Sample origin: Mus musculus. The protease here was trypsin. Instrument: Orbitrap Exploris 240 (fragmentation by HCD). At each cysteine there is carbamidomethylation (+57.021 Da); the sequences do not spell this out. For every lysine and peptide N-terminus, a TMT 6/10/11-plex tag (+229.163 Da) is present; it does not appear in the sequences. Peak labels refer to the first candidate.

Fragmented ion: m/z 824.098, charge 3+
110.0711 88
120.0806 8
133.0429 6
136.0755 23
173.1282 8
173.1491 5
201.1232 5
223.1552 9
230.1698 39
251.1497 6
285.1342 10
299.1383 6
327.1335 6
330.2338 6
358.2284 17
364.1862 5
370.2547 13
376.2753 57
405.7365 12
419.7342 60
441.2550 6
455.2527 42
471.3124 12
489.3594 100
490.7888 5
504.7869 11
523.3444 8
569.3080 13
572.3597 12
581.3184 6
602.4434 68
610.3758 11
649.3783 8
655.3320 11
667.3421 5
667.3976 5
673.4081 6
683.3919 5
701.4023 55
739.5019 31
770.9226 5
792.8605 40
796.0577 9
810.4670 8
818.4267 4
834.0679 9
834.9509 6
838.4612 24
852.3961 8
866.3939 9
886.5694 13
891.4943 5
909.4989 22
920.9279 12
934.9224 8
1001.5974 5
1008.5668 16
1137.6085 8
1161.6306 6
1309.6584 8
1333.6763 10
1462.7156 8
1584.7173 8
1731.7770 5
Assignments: 376.2753 -> y1+ +K; 489.3594 -> y2+ +L; 602.4434 -> y3+ +I; 739.5019 -> y4+ +H; 370.2547 -> y4++; 886.5694 -> y5+ +F; 1001.5974 -> y6+ +D; 1161.6306 -> y7+ +C; 581.3184 -> y7++; 1333.6763 -> y9+ +GD; 667.3421 -> y9++; 1462.7156 -> y10+ +E; 358.2284 -> b1+ +Q; 471.3124 -> b2+ +L; 572.3597 -> b3+ +T; 701.4023 -> b4+ +E; 838.4612 -> b5+ +H; 419.7342 -> b5++; 909.4989 -> b6+ +A; 455.2527 -> b6++; 1008.5668 -> b7+ +V; 504.7869 -> b7++; 1137.6085 -> b8+ +E; 569.3080 -> b8++; 1309.6584 -> b10+ +GD; 655.3320 -> b10++; 1584.7173 -> b12+ +CD; 792.8605 -> b12++; 1731.7770 -> b13+ +F; 866.3939 -> b13++; 934.9224 -> b14++ +H; 683.3919 -> b4-H2O+; 891.4943 -> b6-H2O+; 330.2338 -> a1+; 673.4081 -> a4+; 810.4670 -> a5+; 818.4267 -> parent-NH3+++; 223.1552 -> internal HI-CO; 251.1497 -> internal HI; 285.1342 -> internal FH; 110.0711 -> immonium H; 120.0806 -> immonium F; 133.0429 -> immonium C(cam); 230.1698 -> whole tag
Assignment: QLTEHAVEGDCDFHILK
Certainty: almost certain
Modifications: only the fixed ones | Calculated mass: 2469.2728 Da | Bonds covered: 15 of 16 | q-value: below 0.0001 | Protein match: Alpha-2-HS-glycoprotein (Ahsg, P29699) | Protein's organism: Mus musculus | Measured neutral mass: 2469.272 Da